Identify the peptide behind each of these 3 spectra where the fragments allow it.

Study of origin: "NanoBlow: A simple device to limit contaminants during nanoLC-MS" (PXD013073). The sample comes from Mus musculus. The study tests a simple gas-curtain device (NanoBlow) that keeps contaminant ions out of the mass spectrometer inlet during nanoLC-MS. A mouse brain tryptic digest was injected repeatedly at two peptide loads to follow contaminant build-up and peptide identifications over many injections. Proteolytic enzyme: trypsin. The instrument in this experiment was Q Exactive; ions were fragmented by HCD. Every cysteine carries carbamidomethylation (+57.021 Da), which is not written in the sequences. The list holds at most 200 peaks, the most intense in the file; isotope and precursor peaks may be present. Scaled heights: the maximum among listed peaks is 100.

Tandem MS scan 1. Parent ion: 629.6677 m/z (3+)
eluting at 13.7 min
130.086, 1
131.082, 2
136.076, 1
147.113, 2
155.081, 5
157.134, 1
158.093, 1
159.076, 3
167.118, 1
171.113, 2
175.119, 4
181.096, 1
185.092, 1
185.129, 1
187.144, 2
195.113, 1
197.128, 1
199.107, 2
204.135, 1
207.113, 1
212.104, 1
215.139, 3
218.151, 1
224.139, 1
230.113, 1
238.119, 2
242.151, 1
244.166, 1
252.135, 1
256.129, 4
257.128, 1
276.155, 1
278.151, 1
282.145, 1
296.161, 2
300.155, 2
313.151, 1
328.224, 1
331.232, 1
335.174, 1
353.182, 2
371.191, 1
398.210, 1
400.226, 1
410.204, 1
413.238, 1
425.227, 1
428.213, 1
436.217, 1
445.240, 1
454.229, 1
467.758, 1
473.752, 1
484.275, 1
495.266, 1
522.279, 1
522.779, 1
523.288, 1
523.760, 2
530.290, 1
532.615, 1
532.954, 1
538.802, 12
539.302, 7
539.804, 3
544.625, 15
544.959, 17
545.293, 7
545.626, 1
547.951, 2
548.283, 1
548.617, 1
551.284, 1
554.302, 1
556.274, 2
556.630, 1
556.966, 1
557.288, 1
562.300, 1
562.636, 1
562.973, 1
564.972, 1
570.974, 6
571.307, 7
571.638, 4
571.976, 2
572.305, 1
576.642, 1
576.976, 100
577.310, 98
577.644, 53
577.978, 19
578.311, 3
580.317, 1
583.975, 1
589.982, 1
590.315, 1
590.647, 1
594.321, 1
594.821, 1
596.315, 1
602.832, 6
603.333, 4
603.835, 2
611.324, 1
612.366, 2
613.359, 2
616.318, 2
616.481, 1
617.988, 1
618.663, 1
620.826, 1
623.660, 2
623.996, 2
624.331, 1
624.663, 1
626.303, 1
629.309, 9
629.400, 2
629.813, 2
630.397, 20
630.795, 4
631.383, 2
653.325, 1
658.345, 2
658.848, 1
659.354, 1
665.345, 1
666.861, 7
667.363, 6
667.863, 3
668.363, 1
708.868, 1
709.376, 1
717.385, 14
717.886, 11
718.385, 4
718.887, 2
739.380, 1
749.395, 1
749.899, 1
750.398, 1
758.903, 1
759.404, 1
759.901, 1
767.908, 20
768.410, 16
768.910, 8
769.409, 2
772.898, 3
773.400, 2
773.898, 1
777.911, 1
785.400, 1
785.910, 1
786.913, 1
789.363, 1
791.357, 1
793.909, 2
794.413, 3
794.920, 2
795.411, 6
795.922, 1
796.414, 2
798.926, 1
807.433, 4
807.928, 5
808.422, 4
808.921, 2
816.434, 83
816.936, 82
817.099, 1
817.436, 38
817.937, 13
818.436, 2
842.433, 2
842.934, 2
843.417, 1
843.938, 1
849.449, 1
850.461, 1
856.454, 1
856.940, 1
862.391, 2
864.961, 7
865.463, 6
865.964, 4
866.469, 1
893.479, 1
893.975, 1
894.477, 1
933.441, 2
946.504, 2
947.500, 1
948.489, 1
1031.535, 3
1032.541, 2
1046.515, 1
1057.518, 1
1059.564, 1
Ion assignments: no ion series assigned
Proposed peptide: no reliable match
Neutral mass: 1885.981 Da

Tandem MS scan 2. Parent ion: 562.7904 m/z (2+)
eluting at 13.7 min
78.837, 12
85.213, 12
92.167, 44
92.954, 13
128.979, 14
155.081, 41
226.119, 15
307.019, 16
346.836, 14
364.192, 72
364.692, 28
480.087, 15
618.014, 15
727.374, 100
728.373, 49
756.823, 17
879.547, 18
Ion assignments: no ion series assigned
Proposed peptide: not identified
Neutral mass: 1123.566 Da

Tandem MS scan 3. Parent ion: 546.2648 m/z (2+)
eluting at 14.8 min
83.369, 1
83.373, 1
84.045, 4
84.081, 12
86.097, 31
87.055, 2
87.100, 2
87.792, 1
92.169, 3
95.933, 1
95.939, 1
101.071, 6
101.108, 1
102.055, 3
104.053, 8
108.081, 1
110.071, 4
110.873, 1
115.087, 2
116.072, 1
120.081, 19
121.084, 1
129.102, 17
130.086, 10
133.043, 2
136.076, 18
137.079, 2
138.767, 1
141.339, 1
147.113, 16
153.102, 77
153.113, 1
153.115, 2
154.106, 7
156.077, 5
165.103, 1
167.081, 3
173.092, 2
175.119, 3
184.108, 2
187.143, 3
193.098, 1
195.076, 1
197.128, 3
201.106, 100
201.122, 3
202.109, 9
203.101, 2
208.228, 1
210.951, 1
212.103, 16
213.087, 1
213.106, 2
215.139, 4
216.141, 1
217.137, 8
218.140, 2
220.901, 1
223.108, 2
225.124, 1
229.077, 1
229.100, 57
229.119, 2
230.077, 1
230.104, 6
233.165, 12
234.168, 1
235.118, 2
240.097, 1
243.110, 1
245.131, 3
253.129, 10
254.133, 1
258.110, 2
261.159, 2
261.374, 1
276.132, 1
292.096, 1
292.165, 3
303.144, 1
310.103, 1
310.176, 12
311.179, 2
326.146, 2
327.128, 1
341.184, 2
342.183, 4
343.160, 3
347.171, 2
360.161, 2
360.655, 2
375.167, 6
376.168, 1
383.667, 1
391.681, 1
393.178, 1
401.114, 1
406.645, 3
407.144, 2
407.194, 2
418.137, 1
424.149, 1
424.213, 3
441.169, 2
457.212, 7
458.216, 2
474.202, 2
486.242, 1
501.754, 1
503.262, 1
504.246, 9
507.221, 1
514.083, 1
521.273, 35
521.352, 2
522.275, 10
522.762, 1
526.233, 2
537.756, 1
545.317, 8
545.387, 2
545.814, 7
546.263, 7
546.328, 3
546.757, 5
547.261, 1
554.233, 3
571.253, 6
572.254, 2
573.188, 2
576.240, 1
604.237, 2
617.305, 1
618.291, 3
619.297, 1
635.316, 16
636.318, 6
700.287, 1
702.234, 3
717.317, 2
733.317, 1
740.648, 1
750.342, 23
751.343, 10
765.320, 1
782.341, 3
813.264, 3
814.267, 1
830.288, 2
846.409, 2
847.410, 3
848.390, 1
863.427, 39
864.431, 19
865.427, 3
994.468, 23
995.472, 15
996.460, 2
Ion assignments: 147.113 [y1 +K], 310.176 [y2 +Y], 521.273 [y4 +PN], 635.316 [y5 +N], 750.342 [y6 +D], 863.427 [y7 +I], 994.468 [y8 +M], 229.100 [b2 +PM], 342.183 [b3 +I], 457.212 [b4 +D], 571.253 [b5 +N], 129.102 [y1-18], 130.086 [y1-17], 292.165 [y2-18], 407.194 [y3-17], 503.262 [y4-18], 504.246 [y4-17], 618.291 [y5-17], 733.317 [y6-17], 554.233 [b5-17], 765.320 [b7-17], 201.106 [a2], 546.263 [parent^2+], 184.108 [int(NP-28)], 201.122 [int(ID-28)], 212.103 [int(NP)], 217.137 [int(MI-28)], 229.119 [int(ID)], 230.077 [int(DN)], 245.131 [int(MI)], 326.146 [int(NPN)], 327.128 [int(DNP)], 343.160 [int(IDN)], 360.161 [int(MID)], 375.167 [int(PNY)], 474.202 [int(MIDN)], 84.081 [imm. K-17], 86.097 [imm. L/I], 87.055 [imm. N], 101.108 [imm. K], 104.053 [imm. M], 136.076 [imm. Y], 87.100 [imm. L/I isotope], 137.079 [imm. Y isotope], 202.109 [a2 isotope], 213.106 [int(NP) isotope], 218.140 [int(MI-28) isotope], 230.104 [b2 isotope], 311.179 [y2 isotope], 376.168 [int(PNY) isotope], 458.216 [b4 isotope], 522.275 [y4 isotope], 572.254 [b5 isotope], 619.297 [y5-17 isotope], 636.318 [y5 isotope], 751.343 [y6 isotope], 864.431 [y7 isotope], 865.427 [y7 2nd isotope], 995.472 [y8 isotope]
Proposed peptide: PMIDNPNYK
Assignment confidence: 0.99
Mods: none; Matched intensity: 67%; Neutral mass: 1090.515 Da; Residues whose order the peaks leave open: P6-N7